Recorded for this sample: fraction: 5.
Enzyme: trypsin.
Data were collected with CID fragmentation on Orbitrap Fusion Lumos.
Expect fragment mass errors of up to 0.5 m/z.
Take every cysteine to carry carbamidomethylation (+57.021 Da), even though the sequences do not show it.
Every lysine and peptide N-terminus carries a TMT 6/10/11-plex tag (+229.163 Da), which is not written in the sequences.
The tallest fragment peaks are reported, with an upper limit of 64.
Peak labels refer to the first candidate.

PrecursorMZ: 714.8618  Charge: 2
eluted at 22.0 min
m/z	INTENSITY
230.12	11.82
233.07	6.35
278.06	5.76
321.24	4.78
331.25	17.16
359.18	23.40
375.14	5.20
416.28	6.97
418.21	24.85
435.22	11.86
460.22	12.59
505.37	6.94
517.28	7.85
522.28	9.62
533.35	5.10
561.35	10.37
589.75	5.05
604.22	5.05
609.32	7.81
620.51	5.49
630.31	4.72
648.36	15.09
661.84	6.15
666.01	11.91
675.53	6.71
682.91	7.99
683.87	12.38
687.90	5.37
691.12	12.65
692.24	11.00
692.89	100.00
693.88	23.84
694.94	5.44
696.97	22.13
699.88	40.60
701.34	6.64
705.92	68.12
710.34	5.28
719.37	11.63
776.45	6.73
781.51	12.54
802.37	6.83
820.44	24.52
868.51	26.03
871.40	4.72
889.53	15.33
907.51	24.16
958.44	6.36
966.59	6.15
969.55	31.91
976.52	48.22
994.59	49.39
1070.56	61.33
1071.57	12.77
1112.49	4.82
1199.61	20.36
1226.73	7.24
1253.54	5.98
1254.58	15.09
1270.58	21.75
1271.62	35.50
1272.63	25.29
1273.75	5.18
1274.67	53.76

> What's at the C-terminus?
The residue is arginine (R).

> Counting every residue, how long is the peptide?
11 residues.

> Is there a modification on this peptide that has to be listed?
None.

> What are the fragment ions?
435.22: y3+
522.28: y4+
609.32: y5+
710.34: y6+
781.51: y7+
868.51: y8+
969.55: y9+
1070.56: y10+
359.18: b1+
460.22: b2+
561.35: b3+
648.36: b4+
719.37: b5+
820.44: b6+
907.51: b7+
994.59: b8+
1254.58: b10+
321.24: y2-NH3+
418.21: y3-NH3+
505.37: y4-NH3+
630.31: b4-H2O+
701.34: b5-H2O+
802.37: b6-H2O+
889.53: b7-H2O+
976.52: b8-H2O+
331.25: a1+
533.35: a3+
620.51: a4+
966.59: a8+
1226.73: a10+
705.92: p-H2O++
1071.57: y10+ M+1

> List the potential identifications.
1. ETTSATSSPYR [firm, 99%]

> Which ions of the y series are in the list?
y3, y4, y5, y6, y7, y8, y9 and y10.

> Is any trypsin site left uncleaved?
No.

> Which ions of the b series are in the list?
b1, b2, b3, b4, b5, b6, b7, b8 and b10.